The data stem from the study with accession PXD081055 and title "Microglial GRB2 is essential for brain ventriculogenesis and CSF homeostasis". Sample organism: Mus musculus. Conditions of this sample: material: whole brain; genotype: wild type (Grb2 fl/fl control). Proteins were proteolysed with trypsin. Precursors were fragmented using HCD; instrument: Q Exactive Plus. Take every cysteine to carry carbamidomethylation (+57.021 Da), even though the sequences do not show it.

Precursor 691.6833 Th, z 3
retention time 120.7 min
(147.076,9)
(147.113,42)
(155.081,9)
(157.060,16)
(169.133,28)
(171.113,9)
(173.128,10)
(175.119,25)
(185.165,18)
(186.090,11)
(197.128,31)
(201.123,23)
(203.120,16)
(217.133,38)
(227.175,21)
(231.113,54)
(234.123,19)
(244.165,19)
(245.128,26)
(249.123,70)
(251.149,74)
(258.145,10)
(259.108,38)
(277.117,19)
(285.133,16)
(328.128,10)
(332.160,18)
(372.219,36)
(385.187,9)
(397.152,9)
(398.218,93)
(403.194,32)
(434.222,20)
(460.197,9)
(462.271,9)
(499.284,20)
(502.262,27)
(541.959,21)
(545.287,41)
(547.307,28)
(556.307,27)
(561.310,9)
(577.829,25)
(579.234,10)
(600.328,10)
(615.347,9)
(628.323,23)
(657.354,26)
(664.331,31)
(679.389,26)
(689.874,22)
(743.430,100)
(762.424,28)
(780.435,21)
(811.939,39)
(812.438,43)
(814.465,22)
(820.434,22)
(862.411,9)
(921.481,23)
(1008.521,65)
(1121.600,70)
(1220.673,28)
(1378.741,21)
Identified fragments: 147.113: y1, 820.434: y7, 921.481: y8, 1008.521: y9, 1121.600: y10, 561.310: y10^2, 1220.673: y11, 1378.741: y13, 689.874: y13^2, 811.939: y15^2, 277.117: b2, 259.108: b2-H2O, 249.123: a2, 258.145: internal-SAV, 332.160: internal-SPF, 403.194: internal-PFSA, 502.262: internal-PFSAV, 615.347: internal-PFSAVI, 812.438: y15^2 M+1
Putative peptide: EFSSPFSAVISTSEKDTIK, probability 0.99
Modified residues: none; Mass error: -1.6 ppm; Share of listed intensity explained: 35%; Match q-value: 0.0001; Protein match: Inositol polyphosphate 1-phosphatase (Inpp1, P49442)